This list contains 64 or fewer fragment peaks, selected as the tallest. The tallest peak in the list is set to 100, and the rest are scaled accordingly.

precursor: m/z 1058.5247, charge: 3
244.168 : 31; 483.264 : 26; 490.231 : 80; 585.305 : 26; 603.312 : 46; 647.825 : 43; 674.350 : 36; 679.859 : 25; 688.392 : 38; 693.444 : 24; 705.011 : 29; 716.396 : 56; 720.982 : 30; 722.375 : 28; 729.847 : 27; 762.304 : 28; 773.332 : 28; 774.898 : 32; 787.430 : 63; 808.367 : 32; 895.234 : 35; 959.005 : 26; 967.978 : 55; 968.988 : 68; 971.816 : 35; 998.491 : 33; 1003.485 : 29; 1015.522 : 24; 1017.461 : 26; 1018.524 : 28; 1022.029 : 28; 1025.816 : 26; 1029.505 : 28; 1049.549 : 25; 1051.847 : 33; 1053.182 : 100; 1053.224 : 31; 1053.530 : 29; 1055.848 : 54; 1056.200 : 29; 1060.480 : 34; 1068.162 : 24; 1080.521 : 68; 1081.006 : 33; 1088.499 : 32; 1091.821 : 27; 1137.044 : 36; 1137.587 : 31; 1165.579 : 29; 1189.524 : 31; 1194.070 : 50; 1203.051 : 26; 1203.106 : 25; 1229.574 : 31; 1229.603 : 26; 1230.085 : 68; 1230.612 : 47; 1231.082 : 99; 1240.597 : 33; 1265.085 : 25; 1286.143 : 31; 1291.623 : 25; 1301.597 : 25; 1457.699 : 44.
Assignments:
1137.044 → y19^2
1194.070 → y20^2 +N
1229.574 → y21^2 +A
1286.143 → y22^2 +L
490.231 → b5
603.312 → b6 +L
716.396 → b7 +L
787.430 → b8 +A
1015.522 → b10 +NN
585.305 → b6-H2O
998.491 → b10-NH3
1053.530 → b20-H2O^2
1230.085 → y21^2 M+1
Assignment: FLDGGLLANNPTLDAMTEIHEYNQDLIR [low, 60%]; alternatively anything else [low, 40%]
Neutral mass: 3172.552 Da

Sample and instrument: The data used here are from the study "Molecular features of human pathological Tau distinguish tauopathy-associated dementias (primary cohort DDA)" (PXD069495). Species of origin: Homo sapiens. Recorded for this sample: material: cerebral cortex; clinical group: chronic traumatic encephalopathy; extract: sarkosyl-insoluble fraction. The proteins had been digested by trypsin. For these measurements the instrument was timsTOF Pro.